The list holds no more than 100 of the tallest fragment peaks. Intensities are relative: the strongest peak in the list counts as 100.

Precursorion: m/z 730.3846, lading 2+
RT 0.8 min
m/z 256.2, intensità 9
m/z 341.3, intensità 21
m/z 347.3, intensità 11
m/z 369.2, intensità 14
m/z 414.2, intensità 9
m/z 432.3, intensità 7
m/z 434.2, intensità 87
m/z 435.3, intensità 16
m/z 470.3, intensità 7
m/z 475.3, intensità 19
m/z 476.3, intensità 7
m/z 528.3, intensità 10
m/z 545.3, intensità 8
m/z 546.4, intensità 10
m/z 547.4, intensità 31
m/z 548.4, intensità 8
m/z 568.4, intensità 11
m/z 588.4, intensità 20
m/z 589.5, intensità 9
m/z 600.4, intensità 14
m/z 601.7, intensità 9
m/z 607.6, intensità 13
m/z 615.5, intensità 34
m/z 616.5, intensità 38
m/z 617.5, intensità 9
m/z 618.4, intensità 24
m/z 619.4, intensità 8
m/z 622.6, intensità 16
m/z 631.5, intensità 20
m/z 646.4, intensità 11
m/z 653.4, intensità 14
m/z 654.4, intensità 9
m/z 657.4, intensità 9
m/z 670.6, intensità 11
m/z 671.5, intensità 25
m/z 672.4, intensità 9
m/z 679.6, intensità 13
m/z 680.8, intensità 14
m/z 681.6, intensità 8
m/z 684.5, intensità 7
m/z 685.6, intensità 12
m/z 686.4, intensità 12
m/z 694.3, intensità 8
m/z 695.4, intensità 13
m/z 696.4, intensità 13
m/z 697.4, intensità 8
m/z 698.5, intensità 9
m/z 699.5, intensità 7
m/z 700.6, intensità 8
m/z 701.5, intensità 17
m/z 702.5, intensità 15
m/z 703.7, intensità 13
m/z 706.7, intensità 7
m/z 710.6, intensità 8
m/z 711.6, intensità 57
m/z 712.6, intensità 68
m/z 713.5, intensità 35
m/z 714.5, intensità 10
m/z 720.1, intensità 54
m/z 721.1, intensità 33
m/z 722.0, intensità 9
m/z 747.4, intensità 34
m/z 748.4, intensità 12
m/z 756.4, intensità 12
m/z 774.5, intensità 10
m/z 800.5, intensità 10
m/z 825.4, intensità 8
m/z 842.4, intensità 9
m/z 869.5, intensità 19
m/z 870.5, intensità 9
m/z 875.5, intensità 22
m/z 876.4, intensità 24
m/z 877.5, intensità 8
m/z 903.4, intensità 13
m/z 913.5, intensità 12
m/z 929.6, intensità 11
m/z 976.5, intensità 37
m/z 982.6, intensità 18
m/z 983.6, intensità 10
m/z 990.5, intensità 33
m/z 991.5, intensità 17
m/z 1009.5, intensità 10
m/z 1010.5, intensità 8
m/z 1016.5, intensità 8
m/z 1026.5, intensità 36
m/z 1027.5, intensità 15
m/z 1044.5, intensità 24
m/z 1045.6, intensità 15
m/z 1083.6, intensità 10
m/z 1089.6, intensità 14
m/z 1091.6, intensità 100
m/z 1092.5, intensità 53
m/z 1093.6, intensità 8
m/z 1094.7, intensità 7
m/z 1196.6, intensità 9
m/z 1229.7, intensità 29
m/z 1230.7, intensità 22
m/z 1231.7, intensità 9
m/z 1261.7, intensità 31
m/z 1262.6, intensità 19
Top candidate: VVGITNEEAISTAR
Probability: 99%
Other candidates: nothing close
Chemical formula: C61H106N18O23 | Explained intensity: 40% | Stretches of unproven order: T12-R14
What each peak is: 1091.6 (y10) | 434.2 (y4) | 1092.5 (y10 isotope) | 1026.5 (b10) | 747.4 (y7) | 990.5 (y9) | 1261.7 (y12) | 547.4 (y5) | 876.4 (y8) | 618.4 (y6) | 341.3 (a4) | 631.5 (y12++) | 1262.6 (y12 isotope) | 991.5 (y9 isotope) | 435.3 (y4 isotope) | 1027.5 (b10 isotope) | 369.2 (b4) | 600.4 (y6-H2O) | 695.4 (b7-H2O) | 748.4 (y7 isotope) | 913.5 (b9) | 347.3 (y3) | 546.4 (y10++) | 842.4 (b8) | 256.2 (b3) | 1196.6 (b12-H2O) | 619.4 (y6 isotope) | 825.4 (b8-NH3) | 877.5 (y8 isotope) | 548.4 (y5 isotope) | 470.3 (b5)

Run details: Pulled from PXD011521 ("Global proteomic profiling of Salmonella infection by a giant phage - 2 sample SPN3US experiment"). Proteins were subjected to digestion with trypsin. The instrument used was LTQ Orbitrap Velos. Fragment m/z values are accurate only to about 0.5.